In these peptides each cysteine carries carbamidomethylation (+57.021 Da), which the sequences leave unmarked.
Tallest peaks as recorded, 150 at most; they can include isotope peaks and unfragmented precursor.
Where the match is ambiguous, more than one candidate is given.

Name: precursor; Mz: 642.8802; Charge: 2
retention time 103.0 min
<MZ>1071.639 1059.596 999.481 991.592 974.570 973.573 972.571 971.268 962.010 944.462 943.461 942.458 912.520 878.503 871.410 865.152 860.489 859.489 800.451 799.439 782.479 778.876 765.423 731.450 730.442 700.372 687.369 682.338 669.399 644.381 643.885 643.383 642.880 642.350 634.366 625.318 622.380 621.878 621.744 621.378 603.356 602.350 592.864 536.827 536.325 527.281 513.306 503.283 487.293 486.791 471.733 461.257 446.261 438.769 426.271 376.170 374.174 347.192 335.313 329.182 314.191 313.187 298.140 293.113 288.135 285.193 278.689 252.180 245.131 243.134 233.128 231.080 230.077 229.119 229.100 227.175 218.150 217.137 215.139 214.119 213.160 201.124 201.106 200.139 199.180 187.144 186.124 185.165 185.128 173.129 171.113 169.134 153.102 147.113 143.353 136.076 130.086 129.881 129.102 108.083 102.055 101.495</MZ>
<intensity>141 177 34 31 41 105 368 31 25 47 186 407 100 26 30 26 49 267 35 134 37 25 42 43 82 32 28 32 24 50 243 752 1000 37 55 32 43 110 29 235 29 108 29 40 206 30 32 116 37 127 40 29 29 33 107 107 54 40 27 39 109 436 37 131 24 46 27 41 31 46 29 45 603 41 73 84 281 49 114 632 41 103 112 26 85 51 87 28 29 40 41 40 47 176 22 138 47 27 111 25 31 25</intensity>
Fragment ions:
  147.113 y1
  218.150 y2
  347.192 y3
  446.261 y4
  503.283 y5
  602.350 y6
  730.442 y7
  859.489 y8
  972.571 y9
  486.791 y9^2
  1071.639 y10
  536.325 y10^2
  592.864 y11^2
  214.119 b2
  313.187 b3
  426.271 b4
  782.479 b7
  129.102 y1-H2O
  130.086 y1-NH3
  200.139 y2-H2O
  201.124 y2-NH3
  329.182 y3-H2O
  186.124 a2
  285.193 a3
  634.366 precursor-NH3^2
  642.880 precursor^2
  185.165 int IV-CO
  213.160 int IV
  215.139 int LE-CO
  229.119 int VE
  243.134 int LE
  102.055 immonium E
  314.191 b3 M+1
  487.293 y9^2 M+1
  536.827 y10^2 M+1
  603.356 y6 M+1
  643.383 precursor^2 M+1
  643.885 precursor^2 M+2
  644.381 precursor^2 M+3
  731.450 y7 M+1
  860.489 y8 M+1
  973.573 y9 M+1
  974.570 y9 M+2
Assignment: [+43.0058]-GIVLEKVGVEAK (almost certain)
Modified residues: carbamylation on the N-terminus; Chemical formula: C57H101N15O18; Calculated mass: 1283.7449 Da; Precursor mass error: +0.7 ppm; Intensity explained: 61%; Bonds covered: 11 of 11; Protein: Small ribosomal subunit protein uS12 (RPS23, P62266); Residues: 49-60; Taxon: Homo sapiens; Residues the ladder does not order: none

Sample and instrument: Taxonomy: Homo sapiens. Digest: trypsin. The experiment used HCD for fragmentation.